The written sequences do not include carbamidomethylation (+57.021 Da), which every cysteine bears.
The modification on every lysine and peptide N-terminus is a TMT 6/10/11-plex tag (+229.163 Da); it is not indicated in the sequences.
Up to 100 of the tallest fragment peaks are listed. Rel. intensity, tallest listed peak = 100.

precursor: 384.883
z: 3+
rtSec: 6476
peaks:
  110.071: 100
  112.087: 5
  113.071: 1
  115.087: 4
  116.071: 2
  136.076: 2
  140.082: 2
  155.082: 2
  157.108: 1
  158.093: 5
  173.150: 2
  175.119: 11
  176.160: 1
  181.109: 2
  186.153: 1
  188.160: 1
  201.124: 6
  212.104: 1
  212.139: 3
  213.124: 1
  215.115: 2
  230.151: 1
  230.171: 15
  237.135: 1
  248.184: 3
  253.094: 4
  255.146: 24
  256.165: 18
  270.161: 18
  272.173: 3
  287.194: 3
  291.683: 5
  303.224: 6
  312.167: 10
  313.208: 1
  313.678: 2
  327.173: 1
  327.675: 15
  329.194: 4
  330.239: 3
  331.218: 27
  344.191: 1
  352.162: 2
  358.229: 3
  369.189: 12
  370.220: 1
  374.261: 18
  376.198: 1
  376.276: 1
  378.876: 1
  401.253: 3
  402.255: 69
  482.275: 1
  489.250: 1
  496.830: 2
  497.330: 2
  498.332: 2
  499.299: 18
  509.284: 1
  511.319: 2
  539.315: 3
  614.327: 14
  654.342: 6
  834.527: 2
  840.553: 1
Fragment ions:
y1 175.119
y2 272.173
y3 329.194
y5 499.299
y6 614.327
y7 2+ 376.198
b1 331.218
b2 402.255
b3 539.315
b3 2+ 270.161
b4 654.342
b4 2+ 327.675
y1-H2O 157.108
y1-NH3 158.093
y2-NH3 255.146
y3-NH3 312.167
y4-NH3 369.189
y5-NH3 482.275
a1 303.224
a2 374.261
a3 511.319
prec-H2O 3+ 378.876
int. GP 155.082
int. GGP 212.104
int. HD 253.094
immonium H 110.071
immonium R-NH3 112.087
tag ion 230.171
Best candidate: TAHDIGGPR 0.99
Mods: only the fixed ones | Calculated monoisotopic mass: 1151.6250 Da | Explained intensity: 81% | Observed mass: 1151.627 Da

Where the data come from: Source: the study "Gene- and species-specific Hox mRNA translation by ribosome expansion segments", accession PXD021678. Sample: Mus musculus. The study asks how a stem-loop in the 5' UTR of mouse Hoxa9 mRNA recruits ribosomes through rRNA expansion segment ES9S. RNA-protein complexes were pulled down with 4xS1m-aptamer fusion RNAs (Hoxa9 elements P3 and P4 in C3H/10T1/2 cell lysate; Hoxa9 IRES180 and an unrelated viral IRES in E11.5 embryo lysate) against an aptamer-only control, and quantified by TMT 6plex. Experimental condition: strain: C3H/10T1/2; material: cell lysate; extract: 4xS1m aptamer RNA pulldown, RNase A eluate. Protein digestion was performed with trypsin. How were the spectra acquired? On LTQ Orbitrap Elite, using HCD.